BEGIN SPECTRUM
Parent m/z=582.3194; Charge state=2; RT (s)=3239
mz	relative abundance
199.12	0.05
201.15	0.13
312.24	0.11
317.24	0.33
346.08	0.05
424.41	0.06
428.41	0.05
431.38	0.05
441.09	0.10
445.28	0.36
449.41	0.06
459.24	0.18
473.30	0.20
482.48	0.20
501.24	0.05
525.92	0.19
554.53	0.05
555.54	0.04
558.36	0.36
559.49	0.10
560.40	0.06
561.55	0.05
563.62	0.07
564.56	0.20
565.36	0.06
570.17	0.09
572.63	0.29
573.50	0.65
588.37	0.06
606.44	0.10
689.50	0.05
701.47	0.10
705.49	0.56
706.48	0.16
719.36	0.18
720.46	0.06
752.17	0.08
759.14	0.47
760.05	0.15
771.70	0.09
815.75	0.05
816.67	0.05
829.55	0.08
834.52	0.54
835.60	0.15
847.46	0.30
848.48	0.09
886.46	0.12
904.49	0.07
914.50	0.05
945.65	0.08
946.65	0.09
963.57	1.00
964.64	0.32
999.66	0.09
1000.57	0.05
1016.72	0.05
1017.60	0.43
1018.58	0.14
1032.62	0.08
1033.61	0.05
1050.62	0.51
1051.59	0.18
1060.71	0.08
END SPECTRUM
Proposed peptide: ISEEFLQGLK
Match probability: 0.99
Mods: none; Formula: C53H86N12O17; Precursor mass error: +0.7 ppm; Share of listed intensity explained: 75%; Backbone bonds with an ion: 9 of 9; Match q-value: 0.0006; From protein: Formate--tetrahydrofolate ligase (fhs, A0A1M5PPP1); Location: 40-49; Protein's organism: Butyrivibrio fibrisolvens; Residues whose order the peaks leave open: none
Ion assignments:
963.57  y(8)
573.50  p-H2O++
705.49  y(6)
834.52  y(7)
1050.62  y(9)
1017.60  b(9)
445.28  y(4)
558.36  y(5)
317.24  y(3)
964.64  y(8) M+1
847.46  b(7)
482.48  y(8)++
473.30  y(8)-H2O++
525.92  y(9)++
719.36  b(6)
1051.59  y(9) M+1
459.24  b(4)
706.48  y(6) M+1
835.60  y(7) M+1
1018.58  b(9) M+1
201.15  b(2)
886.46  b(8)-H2O
312.24  b(3)-H2O
559.49  y(5) M+1
701.47  b(6)-H2O
606.44  b(5)
441.09  b(4)-H2O
848.48  b(7) M+1
1032.62  y(9)-H2O
829.55  b(7)-H2O
904.49  b(8)
588.37  b(5)-H2O
720.46  b(6) M+1
431.38  a(4)

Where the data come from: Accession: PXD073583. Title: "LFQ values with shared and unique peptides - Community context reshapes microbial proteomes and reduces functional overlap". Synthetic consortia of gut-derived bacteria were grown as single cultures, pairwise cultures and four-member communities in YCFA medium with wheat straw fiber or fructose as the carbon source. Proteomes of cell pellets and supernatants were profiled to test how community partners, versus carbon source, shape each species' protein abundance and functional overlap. Experimental condition: medium: YCFA medium. Proteolysis: trypsin. Note that fragmentation was by CID. MS2 resolution: low (0.5 m/z tolerance).